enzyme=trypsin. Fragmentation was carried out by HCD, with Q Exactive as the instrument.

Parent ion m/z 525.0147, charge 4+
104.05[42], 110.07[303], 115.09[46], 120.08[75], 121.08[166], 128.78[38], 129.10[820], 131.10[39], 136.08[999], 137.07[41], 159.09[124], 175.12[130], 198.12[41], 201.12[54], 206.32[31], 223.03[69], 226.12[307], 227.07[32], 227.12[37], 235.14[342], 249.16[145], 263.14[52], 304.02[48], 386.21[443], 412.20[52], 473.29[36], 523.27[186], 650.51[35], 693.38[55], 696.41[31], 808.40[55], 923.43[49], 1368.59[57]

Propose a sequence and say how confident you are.
* VYLKPQWMQDDGIHPNR	99%

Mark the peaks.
{"136.08": "imm Y", "386.21": "y3", "235.14": "a2", "226.12": "int(PQ)", "110.07": "imm H", "523.27": "y4", "175.12": "y1", "159.09": "imm W", "693.38": "y6", "808.40": "y7", "412.20": "int(PQW)", "263.14": "b2", "923.43": "y8", "104.05": "imm M", "198.12": "int(PQ-28)"}

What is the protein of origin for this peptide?
Thioesterase 1/protease 1/lysophospholipase L1 (tesA, P0ADA1), residues 170 to 186.